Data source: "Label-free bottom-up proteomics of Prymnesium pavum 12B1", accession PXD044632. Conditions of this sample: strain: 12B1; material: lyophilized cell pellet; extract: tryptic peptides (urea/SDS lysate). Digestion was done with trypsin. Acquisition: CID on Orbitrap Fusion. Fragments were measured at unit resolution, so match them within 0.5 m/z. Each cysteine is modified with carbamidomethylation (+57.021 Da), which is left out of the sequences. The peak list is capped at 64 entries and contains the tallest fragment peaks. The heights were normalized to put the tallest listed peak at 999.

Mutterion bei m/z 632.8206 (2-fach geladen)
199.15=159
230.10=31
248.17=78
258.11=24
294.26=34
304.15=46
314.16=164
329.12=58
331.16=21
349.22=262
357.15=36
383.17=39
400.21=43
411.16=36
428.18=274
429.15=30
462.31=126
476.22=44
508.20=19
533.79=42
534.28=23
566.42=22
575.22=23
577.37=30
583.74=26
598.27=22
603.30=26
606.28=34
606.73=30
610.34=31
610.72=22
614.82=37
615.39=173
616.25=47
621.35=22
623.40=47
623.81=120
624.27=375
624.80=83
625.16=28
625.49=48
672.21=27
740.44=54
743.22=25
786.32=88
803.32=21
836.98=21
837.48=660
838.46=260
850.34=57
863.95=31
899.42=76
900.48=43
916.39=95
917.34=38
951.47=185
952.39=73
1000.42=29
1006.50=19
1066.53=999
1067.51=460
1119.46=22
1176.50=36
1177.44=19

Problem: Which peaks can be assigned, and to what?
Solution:
248.17	y2
349.22	y3
462.31	y4
740.44	y6
837.48	y7
951.47	y8
476.22	y8^2
1066.53	y9
533.79	y9^2
199.15	b2
314.16	b3
428.18	b4
803.32	b7
916.39	b8
230.10	y2-H2O
331.16	y3-H2O
411.16	b4-NH3
508.20	b5-NH3
786.32	b7-NH3
899.42	b8-NH3
1000.42	b9-NH3
400.21	a4
624.27	precursor-H2O^2
429.15	b4 iso1
838.46	y7 iso1
900.48	b8-NH3 iso1
917.34	b8 iso1
952.39	y8 iso1
1067.51	y9 iso1

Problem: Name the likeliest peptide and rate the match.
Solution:
  VVDNPDYITTK [0.99]

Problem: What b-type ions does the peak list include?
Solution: b2, b3, b4, b7 and b8.

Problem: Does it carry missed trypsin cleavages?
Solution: No.

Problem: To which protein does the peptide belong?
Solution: Delta(24(24(1)))-sterol reductase (AB1Y20_011163, A0AB34IMC7), residues 393 to 403.